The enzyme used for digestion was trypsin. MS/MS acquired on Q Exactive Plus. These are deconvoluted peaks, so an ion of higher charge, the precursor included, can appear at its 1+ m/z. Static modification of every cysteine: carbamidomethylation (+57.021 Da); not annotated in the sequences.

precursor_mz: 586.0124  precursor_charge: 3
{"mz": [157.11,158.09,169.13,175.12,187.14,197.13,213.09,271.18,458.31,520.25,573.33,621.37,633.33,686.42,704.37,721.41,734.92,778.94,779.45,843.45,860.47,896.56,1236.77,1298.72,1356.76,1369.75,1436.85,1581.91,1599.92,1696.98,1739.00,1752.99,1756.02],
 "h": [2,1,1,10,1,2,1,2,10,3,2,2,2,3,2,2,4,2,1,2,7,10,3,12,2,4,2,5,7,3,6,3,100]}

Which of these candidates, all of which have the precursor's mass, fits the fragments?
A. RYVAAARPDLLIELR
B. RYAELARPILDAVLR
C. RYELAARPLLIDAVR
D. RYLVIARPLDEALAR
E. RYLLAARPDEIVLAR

RYAELARPILDAVLR, candidate B. Per candidate, the matched b and y ions number 5 for A, 16 for B, 10 for C, 4 for D and 6 for E.

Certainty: 99%
Annotated peaks: y1-18 157.11, y1-17 158.09, y1 175.12, y2-17 271.18, y4 458.31, b4 520.25, y5 573.33, b5 633.33, y6 686.42, b6 704.37, b13^2 734.92, b7-17 843.45, b7 860.47, y8 896.56, y11 1236.77, b11 1298.72, b12 1369.75, y13 1436.85, b14 1581.91, y14 1599.92, parent 1756.02